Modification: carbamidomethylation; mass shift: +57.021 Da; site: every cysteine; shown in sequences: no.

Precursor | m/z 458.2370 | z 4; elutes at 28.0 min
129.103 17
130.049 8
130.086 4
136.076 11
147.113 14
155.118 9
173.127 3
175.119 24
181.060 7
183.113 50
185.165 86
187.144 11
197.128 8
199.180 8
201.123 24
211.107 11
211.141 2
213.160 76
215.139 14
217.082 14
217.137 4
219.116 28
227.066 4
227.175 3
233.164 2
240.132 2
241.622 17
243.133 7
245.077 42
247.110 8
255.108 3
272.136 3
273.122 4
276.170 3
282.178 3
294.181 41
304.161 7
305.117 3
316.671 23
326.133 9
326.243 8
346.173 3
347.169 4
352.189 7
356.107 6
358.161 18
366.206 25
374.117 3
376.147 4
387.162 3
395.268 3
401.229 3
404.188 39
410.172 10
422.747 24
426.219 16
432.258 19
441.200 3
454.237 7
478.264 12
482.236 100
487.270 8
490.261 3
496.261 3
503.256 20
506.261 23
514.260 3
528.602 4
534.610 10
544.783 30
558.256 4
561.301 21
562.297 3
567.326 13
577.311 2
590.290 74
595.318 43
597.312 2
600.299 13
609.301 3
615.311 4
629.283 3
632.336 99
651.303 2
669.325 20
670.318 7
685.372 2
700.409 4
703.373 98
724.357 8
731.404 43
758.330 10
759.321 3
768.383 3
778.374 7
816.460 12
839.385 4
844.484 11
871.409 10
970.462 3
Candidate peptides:
1. EVDRLEDELVAEKER 99%
PTMs: none
Mass error: +1.2 ppm
Share of listed intensity explained: 40%
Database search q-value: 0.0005
Source protein: Tropomyosin (PSYICH_LOCUS13789, A0A9P0GLQ4)
Species: Psylliodes chrysocephalus
Precursor neutral mass: 1828.919 Da
Order taken from the database: E1-V2, R4-L5
Interpreted peaks:
175.119 y(1) +R
304.161 y(2) +E
432.258 y(3) +K
561.301 y(4) +E
632.336 y(5) +A
316.671 y(5)^2
731.404 y(6) +V
366.206 y(6)^2
844.484 y(7) +L
422.747 y(7)^2
487.270 y(8)^2 +E
544.783 y(9)^2 +D
609.301 y(10)^2 +E
496.261 y(12)^3 +RL
534.610 y(13)^3 +D
615.311 y(5)-NH3
478.264 y(8)-H2O^2
600.299 y(10)-H2O^2
211.107 b(2)-H2O
326.133 b(3)-H2O
482.236 b(4)-H2O
241.622 b(4)-H2O^2
595.318 b(5)-H2O
724.357 b(6)-H2O
839.385 b(7)-H2O
201.123 a(2)
356.107 internal-EDE-H2O
358.161 internal-LED
374.117 internal-EDE
514.260 internal-DRLE
Likely interfering peptide: VLLSVGGDR, charge 2, m/z 458.27; its peaks: b(2) 213.160, b(3) 326.243, y(3) 347.169, y(4) 404.188, y(5) 503.256, y(6) 590.290, y(7) 703.373, y(8) 816.460

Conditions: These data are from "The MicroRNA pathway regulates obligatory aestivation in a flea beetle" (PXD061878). The sample was prepared from Psylliodes chrysocephalus. Conditions of this sample: material: whole body, adult females (pool of 4). Digestion protease: trypsin. Instrument: Q Exactive, HCD.